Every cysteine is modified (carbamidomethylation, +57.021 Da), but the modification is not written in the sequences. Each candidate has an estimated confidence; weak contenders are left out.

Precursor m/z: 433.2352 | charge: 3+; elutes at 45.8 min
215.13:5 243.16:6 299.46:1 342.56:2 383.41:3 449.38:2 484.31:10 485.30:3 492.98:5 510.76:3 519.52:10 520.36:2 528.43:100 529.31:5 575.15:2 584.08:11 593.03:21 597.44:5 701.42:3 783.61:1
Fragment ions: 484.31 is y4, 597.44 is y5 +L, 783.61 is y6 +W, 492.98 is y8++ +SN, 528.43 is y9++ +A, 593.03 is y10++ +E, 243.16 is b2 +LE, 701.42 is b6, 519.52 is y9-H2O++, 584.08 is y10-H2O++, 215.13 is a2, 485.30 is y4 iso1
Matches: {"LEASNWLTHVK": "99%"}
Mods: none
Theoretical neutral mass: 1296.6826 Da
Error: +0.9 ppm
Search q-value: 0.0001
Stretches of unproven order: S4-N5, T8-K11

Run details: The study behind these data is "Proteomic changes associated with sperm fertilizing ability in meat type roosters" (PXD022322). The sample under study is from Gallus gallus. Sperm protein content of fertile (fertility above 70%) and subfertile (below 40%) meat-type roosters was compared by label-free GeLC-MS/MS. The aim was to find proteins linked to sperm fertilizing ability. Conditions of this sample: material: spermatozoa. The enzyme used for digestion was trypsin. Acquisition was done on LTQ Orbitrap Velos. Fragment masses are of low resolution, good to about 0.5 m/z.